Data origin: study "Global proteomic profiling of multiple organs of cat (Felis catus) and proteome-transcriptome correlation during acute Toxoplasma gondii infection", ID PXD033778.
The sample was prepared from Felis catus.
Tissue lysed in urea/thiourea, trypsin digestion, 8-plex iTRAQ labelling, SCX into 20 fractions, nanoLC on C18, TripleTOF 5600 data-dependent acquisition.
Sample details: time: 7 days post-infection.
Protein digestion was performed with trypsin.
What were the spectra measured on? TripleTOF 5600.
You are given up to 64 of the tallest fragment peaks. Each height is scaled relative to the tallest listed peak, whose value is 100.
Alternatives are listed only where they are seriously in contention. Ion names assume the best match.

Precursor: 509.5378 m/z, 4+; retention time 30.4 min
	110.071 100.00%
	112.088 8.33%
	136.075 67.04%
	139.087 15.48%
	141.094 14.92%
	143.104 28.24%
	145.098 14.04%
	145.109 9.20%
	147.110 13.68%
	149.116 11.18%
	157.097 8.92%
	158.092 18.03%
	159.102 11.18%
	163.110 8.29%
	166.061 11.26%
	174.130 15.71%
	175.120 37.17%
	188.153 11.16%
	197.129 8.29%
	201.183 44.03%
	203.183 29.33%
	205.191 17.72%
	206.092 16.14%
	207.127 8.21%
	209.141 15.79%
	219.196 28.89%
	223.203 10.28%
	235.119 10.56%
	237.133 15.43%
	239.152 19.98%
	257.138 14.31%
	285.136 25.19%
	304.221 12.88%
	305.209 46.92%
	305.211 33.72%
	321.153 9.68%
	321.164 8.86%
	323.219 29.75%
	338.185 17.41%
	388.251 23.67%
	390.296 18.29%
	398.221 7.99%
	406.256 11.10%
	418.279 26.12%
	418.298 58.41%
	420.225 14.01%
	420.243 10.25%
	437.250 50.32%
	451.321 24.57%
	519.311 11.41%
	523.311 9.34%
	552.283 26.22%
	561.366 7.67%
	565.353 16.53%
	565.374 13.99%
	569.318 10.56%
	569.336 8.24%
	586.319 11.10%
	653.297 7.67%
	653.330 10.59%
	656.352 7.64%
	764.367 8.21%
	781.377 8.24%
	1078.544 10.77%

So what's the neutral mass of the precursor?
2034.122 Da, which is the difference m/z − 1.00728 multiplied by 4.

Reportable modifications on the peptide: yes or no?
Yes - an iTRAQ 8-plex tag on the N-terminus.

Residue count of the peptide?
It has 14 residues.

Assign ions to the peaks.
175.120 = y1, 338.185 = y2, 437.250 = y3, 552.283 = y4, 653.330 = y5, 781.377 = y6, 1078.544 = y9, 418.298 = b1, 565.374 = b2, 158.092 = y1-NH3, 321.153 = y2-NH3, 420.225 = y3-NH3, 764.367 = y6-NH3, 519.311 = b6-NH3++, 390.296 = a1, 110.071 = H immonium, 112.088 = R-NH3 immonium, 136.075 = Y immonium, 305.211 = tag ion

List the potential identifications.
(+304.21)-LFHVRPVTQTDVYR
Assignment confidence: firm